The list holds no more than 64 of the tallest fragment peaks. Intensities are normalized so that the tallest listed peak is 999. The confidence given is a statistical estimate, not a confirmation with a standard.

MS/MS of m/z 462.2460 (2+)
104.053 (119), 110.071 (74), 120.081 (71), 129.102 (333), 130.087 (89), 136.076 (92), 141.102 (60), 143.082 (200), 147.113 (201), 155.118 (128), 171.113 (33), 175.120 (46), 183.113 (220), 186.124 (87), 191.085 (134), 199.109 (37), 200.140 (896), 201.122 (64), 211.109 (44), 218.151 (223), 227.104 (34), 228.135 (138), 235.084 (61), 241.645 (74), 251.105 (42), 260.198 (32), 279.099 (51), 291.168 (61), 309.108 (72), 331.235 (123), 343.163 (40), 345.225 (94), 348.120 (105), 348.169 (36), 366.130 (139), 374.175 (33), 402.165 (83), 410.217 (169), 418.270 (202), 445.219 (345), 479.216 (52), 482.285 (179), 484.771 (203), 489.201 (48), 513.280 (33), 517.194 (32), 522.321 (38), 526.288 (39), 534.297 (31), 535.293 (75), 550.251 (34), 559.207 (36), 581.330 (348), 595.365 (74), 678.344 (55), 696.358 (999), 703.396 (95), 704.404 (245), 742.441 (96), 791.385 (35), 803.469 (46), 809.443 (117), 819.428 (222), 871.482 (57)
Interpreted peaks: {"y1 +K": 147.113, "y2 +A": 218.151, "y3 +L": 331.235, "y4 +S": 418.270, "y5 +Y": 581.330, "y5^2": 291.168, "y6 +D": 696.358, "y7 +L": 809.443, "b2 +NL": 228.135, "b3 +D": 343.163, "y1-H2O": 129.102, "y1-NH3": 130.087, "y2-NH3": 201.122, "y6-H2O": 678.344, "b2-NH3": 211.109, "b4-NH3": 489.201, "a2": 200.140, "int(YS)": 251.105, "int(DY)": 279.099, "int(DYS-H2O)": 348.120, "int(DYS)": 366.130, "int(LDYS)": 479.216, "Imm-Y": 136.076}
Top hit: NLDYSLAK
Match probability: 0.99
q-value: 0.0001
Source protein: Archaeal Rqc2 homolog aRqcH (rqcH, Q6LYG3)
Location: 168-175
Taxon: Methanococcus maripaludis
Observed mass: 922.477 Da
Order not shown by the fragments: none
Apparently also in the isolation window: MGKTPEFIHGLR, 3+, precursor 462.59. Ions: y1 175.120, y3 345.225, y4 482.285, y5 595.365, y6 742.441, y7 871.482

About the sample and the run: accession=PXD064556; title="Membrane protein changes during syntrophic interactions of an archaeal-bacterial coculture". Organisms in this study: Nitratidesulfovibrio vulgaris str. Hildenborough and Methanococcus maripaludis S2. The sample: treatment: monoculture; material: whole cells; medium: CCMA medium, anaerobic, 37 °C; time: stationary phase. The digestion used trypsin. Instrument: Orbitrap Exploris 480, HCD.